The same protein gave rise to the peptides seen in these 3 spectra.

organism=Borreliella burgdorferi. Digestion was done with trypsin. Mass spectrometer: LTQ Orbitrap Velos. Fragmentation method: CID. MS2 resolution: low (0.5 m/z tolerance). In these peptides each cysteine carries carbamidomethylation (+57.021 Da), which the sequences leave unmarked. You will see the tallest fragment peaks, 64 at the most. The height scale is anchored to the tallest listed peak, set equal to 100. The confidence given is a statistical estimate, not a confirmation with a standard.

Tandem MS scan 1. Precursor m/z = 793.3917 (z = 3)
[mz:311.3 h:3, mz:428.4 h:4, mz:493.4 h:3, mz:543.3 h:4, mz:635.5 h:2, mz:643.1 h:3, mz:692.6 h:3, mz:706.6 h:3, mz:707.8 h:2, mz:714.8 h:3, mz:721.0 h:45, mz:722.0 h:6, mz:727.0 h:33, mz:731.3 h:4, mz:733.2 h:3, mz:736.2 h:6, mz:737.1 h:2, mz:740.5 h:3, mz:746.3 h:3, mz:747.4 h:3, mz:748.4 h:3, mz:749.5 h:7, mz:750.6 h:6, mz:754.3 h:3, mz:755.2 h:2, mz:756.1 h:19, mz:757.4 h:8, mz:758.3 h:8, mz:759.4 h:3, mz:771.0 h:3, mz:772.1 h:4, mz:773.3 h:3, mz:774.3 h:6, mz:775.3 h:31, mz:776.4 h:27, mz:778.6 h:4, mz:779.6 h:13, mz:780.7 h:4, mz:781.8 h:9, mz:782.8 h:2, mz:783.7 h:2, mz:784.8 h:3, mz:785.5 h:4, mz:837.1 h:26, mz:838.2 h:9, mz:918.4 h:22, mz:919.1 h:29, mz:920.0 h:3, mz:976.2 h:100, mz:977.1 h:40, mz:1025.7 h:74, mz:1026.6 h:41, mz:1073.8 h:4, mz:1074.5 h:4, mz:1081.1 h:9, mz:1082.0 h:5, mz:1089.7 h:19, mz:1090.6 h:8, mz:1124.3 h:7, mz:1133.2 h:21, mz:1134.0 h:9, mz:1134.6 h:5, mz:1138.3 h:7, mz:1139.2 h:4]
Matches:
* ISQVDYDSSVSELSVFFKDGR | secure
Explained peaks:
[mz:311.3 h:3 label:n/a, mz:428.4 h:4 label:b4, mz:493.4 h:3 label:n/a, mz:543.3 h:4 label:b5, mz:635.5 h:2 label:n/a, mz:643.1 h:3 label:n/a, mz:692.6 h:3 label:y12 2+, mz:706.6 h:3 label:n/a, mz:707.8 h:2 label:n/a, mz:714.8 h:3 label:n/a, mz:721.0 h:45 label:n/a, mz:722.0 h:6 label:n/a, mz:727.0 h:33 label:y19 3+, mz:731.3 h:4 label:n/a, mz:733.2 h:3 label:n/a, mz:736.2 h:6 label:n/a, mz:737.1 h:2 label:n/a, mz:740.5 h:3 label:n/a, mz:746.3 h:3 label:n/a, mz:747.4 h:3 label:n/a, mz:748.4 h:3 label:n/a, mz:749.5 h:7 label:n/a, mz:750.6 h:6 label:n/a, mz:754.3 h:3 label:n/a, mz:755.2 h:2 label:n/a, mz:756.1 h:19 label:b14 2+, mz:757.4 h:8 label:n/a, mz:758.3 h:8 label:n/a, mz:759.4 h:3 label:n/a, mz:771.0 h:3 label:n/a, mz:772.1 h:4 label:n/a, mz:773.3 h:3 label:n/a, mz:774.3 h:6 label:n/a, mz:775.3 h:31 label:n/a, mz:776.4 h:27 label:n/a, mz:778.6 h:4 label:n/a, mz:779.6 h:13 label:y14 2+, mz:780.7 h:4 label:n/a, mz:781.8 h:9 label:n/a, mz:782.8 h:2 label:n/a, mz:783.7 h:2 label:n/a, mz:784.8 h:3 label:n/a, mz:785.5 h:4 label:n/a, mz:837.1 h:26 label:y15 2+, mz:838.2 h:9 label:n/a, mz:918.4 h:22 label:y16 2+, mz:919.1 h:29 label:n/a, mz:920.0 h:3 label:n/a, mz:976.2 h:100 label:y17 2+, mz:977.1 h:40 label:n/a, mz:1025.7 h:74 label:y18 2+, mz:1026.6 h:41 label:n/a, mz:1073.8 h:4 label:n/a, mz:1074.5 h:4 label:n/a, mz:1081.1 h:9 label:n/a, mz:1082.0 h:5 label:n/a, mz:1089.7 h:19 label:y19 2+, mz:1090.6 h:8 label:n/a, mz:1124.3 h:7 label:n/a, mz:1133.2 h:21 label:y20 2+, mz:1134.0 h:9 label:n/a, mz:1134.6 h:5 label:n/a, mz:1138.3 h:7 label:n/a, mz:1139.2 h:4 label:n/a]

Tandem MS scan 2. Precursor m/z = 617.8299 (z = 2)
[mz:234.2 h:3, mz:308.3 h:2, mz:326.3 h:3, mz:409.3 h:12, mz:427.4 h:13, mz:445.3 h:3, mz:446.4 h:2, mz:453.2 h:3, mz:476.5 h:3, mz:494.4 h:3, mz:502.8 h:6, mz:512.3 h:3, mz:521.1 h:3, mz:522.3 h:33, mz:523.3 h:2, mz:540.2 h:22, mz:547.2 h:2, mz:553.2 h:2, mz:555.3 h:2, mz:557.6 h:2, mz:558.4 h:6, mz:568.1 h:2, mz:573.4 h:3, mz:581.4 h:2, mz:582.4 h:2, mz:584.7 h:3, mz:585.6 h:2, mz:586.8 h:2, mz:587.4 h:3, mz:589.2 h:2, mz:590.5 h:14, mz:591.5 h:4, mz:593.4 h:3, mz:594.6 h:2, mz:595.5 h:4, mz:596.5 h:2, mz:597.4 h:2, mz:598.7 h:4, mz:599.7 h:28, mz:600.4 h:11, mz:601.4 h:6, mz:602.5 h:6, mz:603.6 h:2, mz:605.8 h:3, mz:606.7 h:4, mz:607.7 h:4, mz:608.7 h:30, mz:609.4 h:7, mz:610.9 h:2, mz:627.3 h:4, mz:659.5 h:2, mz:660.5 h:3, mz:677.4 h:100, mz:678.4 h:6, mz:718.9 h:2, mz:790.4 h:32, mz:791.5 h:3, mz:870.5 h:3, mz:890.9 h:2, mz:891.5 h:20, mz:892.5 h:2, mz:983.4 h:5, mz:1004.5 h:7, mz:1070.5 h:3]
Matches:
* ETLTISNELSK | secure
Explained peaks:
[mz:234.2 h:3 label:y2, mz:308.3 h:2 label:n/a, mz:326.3 h:3 label:b3-H2O, mz:409.3 h:12 label:n/a, mz:427.4 h:13 label:b4-H2O, mz:445.3 h:3 label:b4, mz:446.4 h:2 label:n/a, mz:453.2 h:3 label:n/a, mz:476.5 h:3 label:n/a, mz:494.4 h:3 label:n/a, mz:502.8 h:6 label:y9 2+, mz:512.3 h:3 label:n/a, mz:521.1 h:3 label:n/a, mz:522.3 h:33 label:n/a, mz:523.3 h:2 label:n/a, mz:540.2 h:22 label:b5-H2O, mz:547.2 h:2 label:n/a, mz:553.2 h:2 label:n/a, mz:555.3 h:2 label:n/a, mz:557.6 h:2 label:n/a, mz:558.4 h:6 label:b5, mz:568.1 h:2 label:n/a, mz:573.4 h:3 label:y5-NH3, mz:581.4 h:2 label:n/a, mz:582.4 h:2 label:n/a, mz:584.7 h:3 label:n/a, mz:585.6 h:2 label:n/a, mz:586.8 h:2 label:n/a, mz:587.4 h:3 label:n/a, mz:589.2 h:2 label:n/a, mz:590.5 h:14 label:y5, mz:591.5 h:4 label:y5 M+1, mz:593.4 h:3 label:n/a, mz:594.6 h:2 label:n/a, mz:595.5 h:4 label:n/a, mz:596.5 h:2 label:n/a, mz:597.4 h:2 label:n/a, mz:598.7 h:4 label:n/a, mz:599.7 h:28 label:n/a, mz:600.4 h:11 label:n/a, mz:601.4 h:6 label:n/a, mz:602.5 h:6 label:n/a, mz:603.6 h:2 label:n/a, mz:605.8 h:3 label:n/a, mz:606.7 h:4 label:n/a, mz:607.7 h:4 label:n/a, mz:608.7 h:30 label:precursor-H2O 2+, mz:609.4 h:7 label:n/a, mz:610.9 h:2 label:n/a, mz:627.3 h:4 label:b6-H2O, mz:659.5 h:2 label:n/a, mz:660.5 h:3 label:y6-NH3, mz:677.4 h:100 label:y6, mz:678.4 h:6 label:y6 M+1, mz:718.9 h:2 label:n/a, mz:790.4 h:32 label:y7, mz:791.5 h:3 label:y7 M+1, mz:870.5 h:3 label:b8-H2O, mz:890.9 h:2 label:n/a, mz:891.5 h:20 label:y8, mz:892.5 h:2 label:y8 M+1, mz:983.4 h:5 label:n/a, mz:1004.5 h:7 label:n/a, mz:1070.5 h:3 label:b10-H2O]

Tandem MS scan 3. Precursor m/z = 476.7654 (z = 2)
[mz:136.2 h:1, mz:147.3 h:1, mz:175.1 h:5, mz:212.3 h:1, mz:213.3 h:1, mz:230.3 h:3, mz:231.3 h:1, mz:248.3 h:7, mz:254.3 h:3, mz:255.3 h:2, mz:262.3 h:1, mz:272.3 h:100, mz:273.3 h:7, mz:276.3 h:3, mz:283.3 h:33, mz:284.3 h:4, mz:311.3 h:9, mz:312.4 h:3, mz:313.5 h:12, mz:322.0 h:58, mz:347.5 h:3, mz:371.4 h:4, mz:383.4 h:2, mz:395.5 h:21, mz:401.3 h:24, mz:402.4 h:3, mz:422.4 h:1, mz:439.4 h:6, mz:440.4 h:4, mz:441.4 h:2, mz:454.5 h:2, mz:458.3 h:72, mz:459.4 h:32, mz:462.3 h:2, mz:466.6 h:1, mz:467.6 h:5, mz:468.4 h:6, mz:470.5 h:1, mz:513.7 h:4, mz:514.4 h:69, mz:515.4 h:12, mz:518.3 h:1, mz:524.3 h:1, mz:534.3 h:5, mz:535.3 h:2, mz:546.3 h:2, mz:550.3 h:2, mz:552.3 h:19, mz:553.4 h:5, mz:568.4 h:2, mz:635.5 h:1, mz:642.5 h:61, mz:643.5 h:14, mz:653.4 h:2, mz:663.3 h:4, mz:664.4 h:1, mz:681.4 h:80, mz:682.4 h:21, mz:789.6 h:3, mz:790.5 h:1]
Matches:
* YFKIEPR | secure
Explained peaks:
[mz:136.2 h:1 label:n/a, mz:147.3 h:1 label:n/a, mz:175.1 h:5 label:y1, mz:212.3 h:1 label:n/a, mz:213.3 h:1 label:n/a, mz:230.3 h:3 label:n/a, mz:231.3 h:1 label:n/a, mz:248.3 h:7 label:n/a, mz:254.3 h:3 label:y2-H2O, mz:255.3 h:2 label:n/a, mz:262.3 h:1 label:n/a, mz:272.3 h:100 label:y2, mz:273.3 h:7 label:n/a, mz:276.3 h:3 label:n/a, mz:283.3 h:33 label:a2, mz:284.3 h:4 label:n/a, mz:311.3 h:9 label:b2, mz:312.4 h:3 label:n/a, mz:313.5 h:12 label:n/a, mz:322.0 h:58 label:y5 2+, mz:347.5 h:3 label:n/a, mz:371.4 h:4 label:n/a, mz:383.4 h:2 label:n/a, mz:395.5 h:21 label:y6 2+, mz:401.3 h:24 label:y3, mz:402.4 h:3 label:y3 M+1, mz:422.4 h:1 label:n/a, mz:439.4 h:6 label:b3, mz:440.4 h:4 label:n/a, mz:441.4 h:2 label:n/a, mz:454.5 h:2 label:n/a, mz:458.3 h:72 label:n/a, mz:459.4 h:32 label:n/a, mz:462.3 h:2 label:n/a, mz:466.6 h:1 label:n/a, mz:467.6 h:5 label:n/a, mz:468.4 h:6 label:n/a, mz:470.5 h:1 label:n/a, mz:513.7 h:4 label:n/a, mz:514.4 h:69 label:y4, mz:515.4 h:12 label:y4 M+1, mz:518.3 h:1 label:n/a, mz:524.3 h:1 label:n/a, mz:534.3 h:5 label:b4-H2O, mz:535.3 h:2 label:n/a, mz:546.3 h:2 label:n/a, mz:550.3 h:2 label:n/a, mz:552.3 h:19 label:b4, mz:553.4 h:5 label:b4 M+1, mz:568.4 h:2 label:n/a, mz:635.5 h:1 label:n/a, mz:642.5 h:61 label:y5, mz:643.5 h:14 label:y5 M+1, mz:653.4 h:2 label:n/a, mz:663.3 h:4 label:b5-H2O, mz:664.4 h:1 label:n/a, mz:681.4 h:80 label:b5, mz:682.4 h:21 label:b5 M+1, mz:789.6 h:3 label:y6, mz:790.5 h:1 label:y6 M+1]

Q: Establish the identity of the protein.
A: KTSC domain-containing protein (BbuZS7_0551, A0A0H3C1V9).

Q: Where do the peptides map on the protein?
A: ETLTISNELSK (2-12), ISQVDYDSSVSELSVFFKDGR (13-33), YFKIEPR (37-43).

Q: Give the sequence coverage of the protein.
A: 39 out of 75 residues (52%).